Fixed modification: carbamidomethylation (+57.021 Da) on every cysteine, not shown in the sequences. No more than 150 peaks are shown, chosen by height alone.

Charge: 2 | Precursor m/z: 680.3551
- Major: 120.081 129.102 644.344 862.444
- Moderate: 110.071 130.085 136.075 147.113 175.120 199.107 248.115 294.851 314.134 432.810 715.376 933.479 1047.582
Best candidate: PTDLAFAGAAAQAR
Reliability: near certain
Cleavages seen: 7 of 13
Measured neutral mass: 1358.696 Da
Termini: one end was not made by the enzyme
Assignments: 862.444 -> y(9), 644.344 -> y(7), 120.081 -> F immonium, 314.134 -> b(3), 715.376 -> y(8), 175.120 -> y(1), 933.479 -> y(10), 199.107 -> b(2)

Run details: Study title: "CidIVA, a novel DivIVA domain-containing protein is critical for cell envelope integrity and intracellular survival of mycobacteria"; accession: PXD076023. Experimental condition: organism: Mycobacterium smegmatis; material: cell lysate immunoprecipitate; treatment: anti-FLAG pull-down; time: 12 h growth. Digestion: trypsin. Fragmentation by HCD; spectra measured on orbitrap.